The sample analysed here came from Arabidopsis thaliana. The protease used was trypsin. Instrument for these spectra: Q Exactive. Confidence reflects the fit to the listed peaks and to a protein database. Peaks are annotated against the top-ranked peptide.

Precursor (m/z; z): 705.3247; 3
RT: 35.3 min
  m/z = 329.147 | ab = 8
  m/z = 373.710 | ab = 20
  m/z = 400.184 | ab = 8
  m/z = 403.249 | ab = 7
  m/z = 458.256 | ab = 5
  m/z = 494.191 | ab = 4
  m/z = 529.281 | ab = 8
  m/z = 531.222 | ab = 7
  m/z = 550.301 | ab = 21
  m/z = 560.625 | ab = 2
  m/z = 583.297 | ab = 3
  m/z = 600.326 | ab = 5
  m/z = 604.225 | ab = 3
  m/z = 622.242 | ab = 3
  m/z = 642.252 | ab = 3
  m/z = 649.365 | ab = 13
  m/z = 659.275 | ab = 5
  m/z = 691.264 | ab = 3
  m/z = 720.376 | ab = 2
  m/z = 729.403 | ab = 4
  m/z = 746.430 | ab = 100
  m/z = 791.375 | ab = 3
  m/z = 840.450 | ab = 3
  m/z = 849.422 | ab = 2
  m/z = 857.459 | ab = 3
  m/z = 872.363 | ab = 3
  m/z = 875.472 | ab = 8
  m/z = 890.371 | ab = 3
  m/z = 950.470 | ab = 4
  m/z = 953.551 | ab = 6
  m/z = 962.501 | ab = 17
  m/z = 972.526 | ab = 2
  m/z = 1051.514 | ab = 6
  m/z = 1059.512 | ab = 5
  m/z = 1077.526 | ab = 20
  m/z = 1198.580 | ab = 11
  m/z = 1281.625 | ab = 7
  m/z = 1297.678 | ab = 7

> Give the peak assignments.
{"b_3": 329.15, "y_7++": 373.71, "b_4": 400.18, "internal PVFNA": 529.28, "b_5": 531.22, "y_5": 550.30, "b_6-NH3": 642.25, "y_6": 649.37, "b_6": 659.28, "y_7-NH3": 729.40, "y_7": 746.43, "y_8-H2O": 857.46, "b_9-H2O": 872.36, "y_8": 875.47, "b_9": 890.37, "y_9": 962.50, "y_10-H2O": 1059.51, "y_10": 1077.53, "y_12": 1281.63}

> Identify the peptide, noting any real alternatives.
1. AQEAMQSSGFDSEPVFNAAK: almost certain

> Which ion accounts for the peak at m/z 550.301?
The ion observed at m/z 550.301 is y_5. It represents the last 5 residues (FNAAK), charge 1+.

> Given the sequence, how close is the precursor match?
Computed m/z 705.3214, giving +4.7 ppm error.

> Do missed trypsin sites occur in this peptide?
Count: 0.

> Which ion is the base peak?
The peak at m/z 746.430 is assigned to y_7, which represents the last 7 residues (PVFNAAK), charge 1+.